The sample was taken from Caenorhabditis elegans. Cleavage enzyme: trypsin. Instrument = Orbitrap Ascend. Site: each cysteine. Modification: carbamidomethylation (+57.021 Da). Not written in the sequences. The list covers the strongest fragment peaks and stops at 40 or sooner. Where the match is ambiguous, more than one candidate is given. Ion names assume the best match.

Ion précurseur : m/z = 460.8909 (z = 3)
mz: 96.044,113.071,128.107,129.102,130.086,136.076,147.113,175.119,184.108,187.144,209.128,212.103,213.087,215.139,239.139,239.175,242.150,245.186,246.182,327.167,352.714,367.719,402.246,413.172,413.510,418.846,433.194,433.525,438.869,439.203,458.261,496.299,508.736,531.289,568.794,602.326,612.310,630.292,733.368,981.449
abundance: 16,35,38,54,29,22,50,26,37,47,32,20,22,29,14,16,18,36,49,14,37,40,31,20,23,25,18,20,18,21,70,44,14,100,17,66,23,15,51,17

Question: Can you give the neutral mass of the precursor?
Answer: 1379.651 Da, found by subtracting 1.00728 from the m/z and multiplying the difference by 3.

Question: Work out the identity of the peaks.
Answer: 175.119 y1 | 402.246 y3 | 531.289 y4 | 602.326 y5 | 733.368 y6 | 981.449 y8 | 630.292 b6-H2O

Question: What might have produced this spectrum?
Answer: GTLQTM(+15.99)MAENIR, almost certain, 98%

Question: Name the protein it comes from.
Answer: Chromosome condensation protein dpy-27 (dpy-27, P48996), residues 534 to 545.

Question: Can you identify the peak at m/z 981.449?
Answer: m/z 981.449 = y8; the last 8 residues (TMMAENIR), charge 1+.

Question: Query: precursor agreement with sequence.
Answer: The calculated value is m/z 460.8919, and the resulting error is -2.1 ppm.